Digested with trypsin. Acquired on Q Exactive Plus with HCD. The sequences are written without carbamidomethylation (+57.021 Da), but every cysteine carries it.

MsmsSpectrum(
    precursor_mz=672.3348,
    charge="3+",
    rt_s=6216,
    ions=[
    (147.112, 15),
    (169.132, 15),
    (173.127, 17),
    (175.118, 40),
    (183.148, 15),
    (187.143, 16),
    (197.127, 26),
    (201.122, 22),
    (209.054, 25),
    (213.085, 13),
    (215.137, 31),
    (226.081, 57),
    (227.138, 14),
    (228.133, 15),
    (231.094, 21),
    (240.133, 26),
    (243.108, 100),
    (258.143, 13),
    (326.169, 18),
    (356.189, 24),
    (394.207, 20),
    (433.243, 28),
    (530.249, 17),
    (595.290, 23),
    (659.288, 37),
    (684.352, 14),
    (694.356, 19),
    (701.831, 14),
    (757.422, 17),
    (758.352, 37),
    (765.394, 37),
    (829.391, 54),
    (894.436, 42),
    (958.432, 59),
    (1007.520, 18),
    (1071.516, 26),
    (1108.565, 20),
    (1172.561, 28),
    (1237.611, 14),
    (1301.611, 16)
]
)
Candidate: NQIGSLTETLEAVEM(+15.99)AHR
How sure: 98%
Explained intensity: 82%; Peptide ends: one end was not made by the enzyme; Order not shown by the fragments: N1-Q2, G4-L6, M15-H17
Peak identities:
b2: 243.108
y8: 958.432
b2-NH3: 226.081
y7: 829.391
y8-CH4SO: 894.436
y1: 175.118
y6: 758.352
y7-CH4SO: 765.394
y5: 659.288
int. LT: 215.137
y10: 1172.561
int. IGS-H2O: 240.133
int. LT-H2O: 197.127
y9: 1071.516
b3: 356.189
y5-CH4SO: 595.290
int. SL: 201.122
int. TE: 231.094
y10-CH4SO: 1108.565
y6-CH4SO: 694.356
y9-CH4SO: 1007.520
int. SL-CO: 173.127
y4: 530.249
int. LT-CO: 187.143
y11: 1301.611
y11-CH4SO: 1237.611
y12^2: 701.831
int. TE-H2O: 213.085
int. IGS: 258.143